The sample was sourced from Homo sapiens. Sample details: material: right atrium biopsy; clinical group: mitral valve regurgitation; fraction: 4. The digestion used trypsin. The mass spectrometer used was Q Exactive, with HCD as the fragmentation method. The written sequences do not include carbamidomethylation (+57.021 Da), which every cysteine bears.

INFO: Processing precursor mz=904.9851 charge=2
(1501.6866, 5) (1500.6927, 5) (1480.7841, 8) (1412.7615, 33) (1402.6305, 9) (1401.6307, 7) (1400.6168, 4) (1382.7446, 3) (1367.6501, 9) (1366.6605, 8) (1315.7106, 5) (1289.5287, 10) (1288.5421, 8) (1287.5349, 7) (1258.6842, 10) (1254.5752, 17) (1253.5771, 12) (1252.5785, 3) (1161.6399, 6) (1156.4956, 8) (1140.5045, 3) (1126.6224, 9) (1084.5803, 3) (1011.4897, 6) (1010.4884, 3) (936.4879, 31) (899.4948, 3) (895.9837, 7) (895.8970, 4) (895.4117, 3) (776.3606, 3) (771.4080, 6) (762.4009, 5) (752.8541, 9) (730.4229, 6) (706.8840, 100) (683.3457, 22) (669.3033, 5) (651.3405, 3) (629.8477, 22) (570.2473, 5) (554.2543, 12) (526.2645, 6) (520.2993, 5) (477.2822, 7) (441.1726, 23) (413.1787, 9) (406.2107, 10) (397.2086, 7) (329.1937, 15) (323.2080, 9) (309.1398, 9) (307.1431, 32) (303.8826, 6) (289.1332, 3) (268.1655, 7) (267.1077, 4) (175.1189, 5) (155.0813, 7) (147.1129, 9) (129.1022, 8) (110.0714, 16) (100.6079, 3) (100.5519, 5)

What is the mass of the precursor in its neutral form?
1807.956 Da, i.e. (m/z − 1.00728) × 2.

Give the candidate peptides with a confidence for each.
{"GPLEPGPPKPGVPQEPGR": "very strong, 99%"}

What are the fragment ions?
155.0813	b2
175.1189	y1
268.1655	b3
323.2080	PPK internal
329.1937	y3
397.2086	b4
477.2822	PGPPK internal
629.8477	y12²⁺
683.3457	y6
706.8840	y14²⁺
762.4009	y15-H2O²⁺
771.4080	y15²⁺
895.9837	parent-H2O²⁺
936.4879	y9
1126.6224	b12
1161.6399	y11
1258.6842	y12
1315.7106	y13
1412.7615	y14
1480.7841	b15

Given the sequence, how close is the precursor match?
Computed m/z 904.9863, giving -1.3 ppm error.

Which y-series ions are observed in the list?
y1, y3, y6, y9, y11, y12, y13, y14 and y15.

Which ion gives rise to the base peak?
The ion y14²⁺ accounts for m/z 706.8840: the last 14 residues (PGPPKPGVPQEPGR), charge 2+.

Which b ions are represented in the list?
b2, b3, b4, b12 and b15.